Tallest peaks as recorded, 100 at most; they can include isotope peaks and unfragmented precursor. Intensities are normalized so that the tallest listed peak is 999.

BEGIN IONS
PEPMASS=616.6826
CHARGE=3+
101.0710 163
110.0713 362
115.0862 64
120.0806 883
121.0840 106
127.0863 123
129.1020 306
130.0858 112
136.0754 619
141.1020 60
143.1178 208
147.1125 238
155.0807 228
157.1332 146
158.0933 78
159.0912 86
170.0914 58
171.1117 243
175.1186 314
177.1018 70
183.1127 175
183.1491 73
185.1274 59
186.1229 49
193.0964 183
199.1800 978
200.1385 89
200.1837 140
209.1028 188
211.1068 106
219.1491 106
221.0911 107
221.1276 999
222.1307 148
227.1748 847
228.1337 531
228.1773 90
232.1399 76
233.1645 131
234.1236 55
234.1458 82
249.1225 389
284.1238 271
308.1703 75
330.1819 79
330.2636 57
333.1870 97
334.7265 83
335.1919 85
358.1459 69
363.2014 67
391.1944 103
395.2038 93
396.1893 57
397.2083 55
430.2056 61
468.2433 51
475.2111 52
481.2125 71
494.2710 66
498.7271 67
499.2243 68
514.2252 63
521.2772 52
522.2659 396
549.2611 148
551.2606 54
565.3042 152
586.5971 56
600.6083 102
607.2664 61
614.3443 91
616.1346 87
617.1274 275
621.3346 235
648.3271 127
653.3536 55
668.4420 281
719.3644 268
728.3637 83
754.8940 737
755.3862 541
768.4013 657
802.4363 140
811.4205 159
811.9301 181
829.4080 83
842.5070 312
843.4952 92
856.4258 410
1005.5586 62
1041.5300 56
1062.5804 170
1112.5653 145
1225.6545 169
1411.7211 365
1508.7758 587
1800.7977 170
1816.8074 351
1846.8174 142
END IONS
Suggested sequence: LILPGELAK(cam)HAVSEGTR
Est. probability: 90%
Modified residues: carbamidomethylation on K9
Formula: C81H138N24O25
Monoisotopic mass: 1847.0265 Da
Matched intensity: 34%
Backbone bonds with an ion: 12 of 16
Precursor neutral mass: 1847.026 Da
Residues whose order the peaks leave open: G5-E6, S13-E14, G15-T16
Ions assigned:
| m/z | ion |
|---|---|
| 199.1800 | a2 |
| 227.1748 | b2 |
| 754.8940 | y14^2+ |
| 1508.7758 | y14 |
| 856.4258 | y8 |
| 1411.7211 | y13 |
| 110.0713 | imm(H) |
| 175.1186 | y1 |
| 284.1238 | internal PGE |
| 719.3644 | y7 |
| 1225.6545 | y11 |
| 549.2611 | y5 |
| 1112.5653 | y10 |
| 200.1837 | a2 isotope |
| 802.4363 | y15-H2O^2+ |
| 648.3271 | y6 |
| 333.1870 | y3 |
| 395.2038 | internal HAVS |
| 228.1773 | b2 isotope |
| 158.0933 | y1-NH3 |
| 308.1703 | internal HAV |
| 1041.5300 | y9 |
| 397.2083 | internal LPGE |
| 521.2772 | y9^2+ |
| 468.2433 | internal PGELA |

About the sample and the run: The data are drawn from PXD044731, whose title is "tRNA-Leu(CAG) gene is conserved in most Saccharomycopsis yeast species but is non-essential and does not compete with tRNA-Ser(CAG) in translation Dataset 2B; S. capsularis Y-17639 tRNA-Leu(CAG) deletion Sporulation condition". Taxon: Saccharomycopsis capsularis. Cells scraped from YM agar after 24 days; Preomics iST lysis, LysC/trypsin digestion, optional iST fractionation; C18 nanoLC (60 or 180 min gradient) on Q Exactive, data-dependent top-12 HCD. Recorded for this sample: strain: NRRL Y-17639; genotype: tRNA-Leu(CAG) deletion; material: cells; treatment: sporulation condition; medium: YM agar; time: 24 days at 25 °C. The peptides result from digestion with trypsin. These spectra were measured on Q Exactive. Multiply charged fragments may be listed at their singly charged m/z, since the data were charge-deconvoluted.